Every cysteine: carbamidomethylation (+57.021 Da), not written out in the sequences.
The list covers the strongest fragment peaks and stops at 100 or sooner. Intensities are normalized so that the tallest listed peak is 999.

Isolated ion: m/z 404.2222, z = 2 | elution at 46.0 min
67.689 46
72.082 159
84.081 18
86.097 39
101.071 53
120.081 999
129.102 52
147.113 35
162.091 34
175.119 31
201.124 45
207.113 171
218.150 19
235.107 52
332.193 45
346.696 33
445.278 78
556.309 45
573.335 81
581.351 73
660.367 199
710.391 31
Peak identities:
147.113,y1 +K
218.150,y2 +A
332.193,y3 +N
445.278,y4 +L
573.335,y5 +Q
660.367,y6 +S
235.107,b2 +FS
129.102,y1-H2O
201.124,y2-NH3
556.309,y5-NH3
207.113,a2
84.081,immonium K-NH3
86.097,immonium L/I
101.071,immonium Q
120.081,immonium F
Best match: FSQLNAK
Confidence: firm
Elemental formula: C36H58N10O11 | Calculated mass: 806.4287 Da | Precursor mass error: +1.5 ppm | Share of listed intensity explained: 83% | Taxon: Pseudomonas putida | Neutral mass: 806.430 Da | Residues the ladder does not order: none

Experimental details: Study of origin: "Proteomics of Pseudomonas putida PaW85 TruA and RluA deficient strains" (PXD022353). Sampled organism(s): Pseudomonas putida KT2440. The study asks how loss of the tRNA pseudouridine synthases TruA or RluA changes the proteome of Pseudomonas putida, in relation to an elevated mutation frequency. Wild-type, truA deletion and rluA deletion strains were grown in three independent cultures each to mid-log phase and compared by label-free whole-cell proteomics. Sample details: strain: PaW85 (KT2440 isogenic); material: whole cells; genotype: rluA deletion; medium: M9 glucose + casamino acids; time: mid-log phase. Protease for the digest: trypsin. The instrument used was LTQ Orbitrap XL.